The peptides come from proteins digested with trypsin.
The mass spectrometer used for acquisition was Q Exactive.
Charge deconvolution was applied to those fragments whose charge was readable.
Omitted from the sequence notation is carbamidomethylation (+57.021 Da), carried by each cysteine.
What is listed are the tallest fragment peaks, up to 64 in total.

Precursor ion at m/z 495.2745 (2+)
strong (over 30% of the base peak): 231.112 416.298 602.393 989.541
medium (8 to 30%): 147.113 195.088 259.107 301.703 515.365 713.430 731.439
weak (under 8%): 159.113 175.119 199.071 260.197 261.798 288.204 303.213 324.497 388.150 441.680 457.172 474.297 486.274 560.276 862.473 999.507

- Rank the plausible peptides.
  (-17.03)-QFESVLRK
Estimated probability: 0.99

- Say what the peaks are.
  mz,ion
989.541,p
231.112,a2
602.393,y5
416.298,y3
713.430,y6-H2O
515.365,y4
301.703,y5^2
259.107,b2
147.113,y1
731.439,y6
303.213,y2
388.150,b3
457.172,b4-H2O

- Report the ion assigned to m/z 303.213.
  That's y2 at m/z 303.213, in other words the last 2 residues (RK), charge 1+.

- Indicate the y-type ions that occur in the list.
  y1, y2, y3, y4, y5 and y6.

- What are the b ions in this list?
  b2 and b3.